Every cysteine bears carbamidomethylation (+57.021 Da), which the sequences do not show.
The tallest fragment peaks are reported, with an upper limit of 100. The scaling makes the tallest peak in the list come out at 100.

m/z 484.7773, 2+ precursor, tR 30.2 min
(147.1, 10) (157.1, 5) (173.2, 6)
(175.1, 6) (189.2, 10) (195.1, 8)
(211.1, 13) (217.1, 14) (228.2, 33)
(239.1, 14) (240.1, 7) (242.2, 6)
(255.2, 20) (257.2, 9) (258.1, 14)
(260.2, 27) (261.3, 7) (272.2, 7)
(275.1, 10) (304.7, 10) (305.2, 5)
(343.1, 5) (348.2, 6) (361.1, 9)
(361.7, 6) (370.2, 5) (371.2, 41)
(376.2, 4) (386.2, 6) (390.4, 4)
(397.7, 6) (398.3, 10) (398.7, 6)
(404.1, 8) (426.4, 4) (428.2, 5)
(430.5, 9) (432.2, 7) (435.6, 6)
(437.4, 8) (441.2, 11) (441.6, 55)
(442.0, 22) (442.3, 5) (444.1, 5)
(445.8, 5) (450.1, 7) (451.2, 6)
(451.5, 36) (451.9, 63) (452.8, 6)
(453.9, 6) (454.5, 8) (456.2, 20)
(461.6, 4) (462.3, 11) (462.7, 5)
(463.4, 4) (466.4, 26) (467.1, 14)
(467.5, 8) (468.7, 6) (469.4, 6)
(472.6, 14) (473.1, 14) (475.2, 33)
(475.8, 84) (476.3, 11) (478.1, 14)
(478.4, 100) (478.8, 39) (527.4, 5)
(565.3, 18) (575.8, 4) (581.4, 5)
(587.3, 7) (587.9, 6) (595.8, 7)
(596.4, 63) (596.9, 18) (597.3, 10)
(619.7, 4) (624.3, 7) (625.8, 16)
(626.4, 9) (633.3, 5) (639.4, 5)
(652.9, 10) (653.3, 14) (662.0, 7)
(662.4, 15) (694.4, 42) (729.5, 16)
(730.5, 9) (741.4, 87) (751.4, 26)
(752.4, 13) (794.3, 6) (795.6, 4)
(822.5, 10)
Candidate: QVVDALPAR
Match probability: 0.55
Next best: -
Peak identities: y7 at 741.4 | parent-18(2+) at 475.8 | y7(2+) at 371.2 | b2 at 228.2 | y4 at 456.2 | b2-17 at 211.1 | y8-18 at 822.5 | b6 at 626.4 | y6-18 at 624.3 | b8 at 794.3 | y1 at 175.1 | y1-18 at 157.1 | y3 at 343.1

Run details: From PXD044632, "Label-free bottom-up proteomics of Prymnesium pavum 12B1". Taxonomy: Prymnesium parvum. Sample conditions: strain: 12B1; material: lyophilized cell pellet; extract: tryptic peptides (urea/SDS lysate). The sample was digested using trypsin. Acquisition: CID on Orbitrap Fusion. Expect fragment mass errors of up to 0.5 m/z.